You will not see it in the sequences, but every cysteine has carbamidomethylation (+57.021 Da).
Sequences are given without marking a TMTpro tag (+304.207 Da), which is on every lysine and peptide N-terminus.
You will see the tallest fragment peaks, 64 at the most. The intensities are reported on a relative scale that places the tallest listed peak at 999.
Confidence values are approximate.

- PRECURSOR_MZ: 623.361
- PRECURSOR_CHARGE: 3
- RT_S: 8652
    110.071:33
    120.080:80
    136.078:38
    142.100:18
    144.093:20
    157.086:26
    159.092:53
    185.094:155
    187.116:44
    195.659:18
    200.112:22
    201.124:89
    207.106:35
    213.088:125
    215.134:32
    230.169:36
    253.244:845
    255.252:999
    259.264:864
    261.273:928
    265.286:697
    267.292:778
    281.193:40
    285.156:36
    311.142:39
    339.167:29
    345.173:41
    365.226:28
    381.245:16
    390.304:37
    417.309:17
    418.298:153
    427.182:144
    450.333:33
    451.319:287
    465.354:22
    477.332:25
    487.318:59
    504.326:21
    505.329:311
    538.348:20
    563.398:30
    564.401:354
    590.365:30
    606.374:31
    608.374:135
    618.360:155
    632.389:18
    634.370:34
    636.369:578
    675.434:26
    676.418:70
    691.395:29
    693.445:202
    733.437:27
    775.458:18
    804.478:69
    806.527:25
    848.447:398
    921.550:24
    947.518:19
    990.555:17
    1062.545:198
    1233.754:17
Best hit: ISMPDVDLELK
P(correct): 0.99
Other possibilities: nothing close
Modified residues: only the fixed ones | Elemental formula: C71[13C]14H144N14[15N]4O25S | Matched intensity: 33% | Backbone bonds with an ion: 9 of 10 | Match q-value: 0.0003 | Neutral mass: 1867.061 Da | Residues the ladder does not order: P4-D5
Explained peaks:
| m/z | ion |
|---|---|
| 451.319 | y1 |
| 564.401 | y2 |
| 693.445 | y3 |
| 806.527 | y4 |
| 921.550 | y5 |
| 418.298 | b1 |
| 505.329 | b2 |
| 636.369 | b3 |
| 848.447 | b5 |
| 947.518 | b6 |
| 1062.545 | b7 |
| 675.434 | y3-H2O |
| 676.418 | y3-NH3 |
| 487.318 | b2-H2O |
| 618.360 | b3-H2O |
| 390.304 | a1 |
| 477.332 | a2 |
| 608.374 | a3 |
| 427.182 | PDVD internal |

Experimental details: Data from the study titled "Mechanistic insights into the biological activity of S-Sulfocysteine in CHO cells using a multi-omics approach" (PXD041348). Taxon: Cricetulus griseus. Recorded for this sample: run type: fraction series; strain: CHO-K1 GS; material: cells; extract: tryptic peptides, high pH reversed-phase fraction; fraction: fraction 3. The protease here was trypsin. Instrument: timsTOF Pro.